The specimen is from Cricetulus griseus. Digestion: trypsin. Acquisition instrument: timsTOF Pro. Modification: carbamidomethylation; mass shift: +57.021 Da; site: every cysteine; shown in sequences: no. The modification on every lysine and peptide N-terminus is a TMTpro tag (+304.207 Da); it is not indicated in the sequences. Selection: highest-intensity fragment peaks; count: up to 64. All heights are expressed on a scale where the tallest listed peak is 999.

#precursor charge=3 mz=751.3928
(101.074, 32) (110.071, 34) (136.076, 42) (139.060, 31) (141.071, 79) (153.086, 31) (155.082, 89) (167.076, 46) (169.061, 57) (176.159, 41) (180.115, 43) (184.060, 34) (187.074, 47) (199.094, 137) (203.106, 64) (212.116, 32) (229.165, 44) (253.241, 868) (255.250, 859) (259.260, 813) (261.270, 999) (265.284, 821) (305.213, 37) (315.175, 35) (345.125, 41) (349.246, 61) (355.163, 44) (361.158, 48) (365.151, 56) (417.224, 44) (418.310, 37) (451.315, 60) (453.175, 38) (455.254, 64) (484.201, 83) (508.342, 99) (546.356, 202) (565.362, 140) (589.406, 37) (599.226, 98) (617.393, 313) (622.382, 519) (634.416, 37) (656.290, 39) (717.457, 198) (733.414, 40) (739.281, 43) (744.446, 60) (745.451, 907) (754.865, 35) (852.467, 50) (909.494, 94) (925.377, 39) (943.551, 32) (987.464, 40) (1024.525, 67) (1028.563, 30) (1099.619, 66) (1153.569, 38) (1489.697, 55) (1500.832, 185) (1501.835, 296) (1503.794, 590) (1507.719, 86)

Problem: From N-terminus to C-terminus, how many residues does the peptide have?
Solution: Residue count: 17.

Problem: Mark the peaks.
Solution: 451.32 is y1 +K; 508.34 is y2 +G; 565.36 is y3 +G; 622.38 is y4 +G; 852.47 is y6 +TE; 909.49 is y7 +G; 455.25 is y7²⁺; 1024.53 is y8 +D; 1153.57 is y9 +E; 1507.72 is y13; 546.36 is b2 +LQ; 617.39 is b3 +A; 745.45 is b4 +Q; 1028.56 is b7 +PEG; 1099.62 is b8 +A; 733.41 is y5-H2O; 1489.70 is y13-H2O; 589.41 is a3; 717.46 is a4; 355.16 is internal-QPE; 484.20 is internal-PEGAE; 599.23 is internal-PEGAED; 305.21 is whole tag

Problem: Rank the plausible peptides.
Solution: LQAQPEGAEDGTEGGGK
Estimated probability: 0.99

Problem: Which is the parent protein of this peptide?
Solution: tRNA (cytosine(34)-C(5))-methyltransferase (Nsun2, A0A8C2LF44), residues 10 to 26.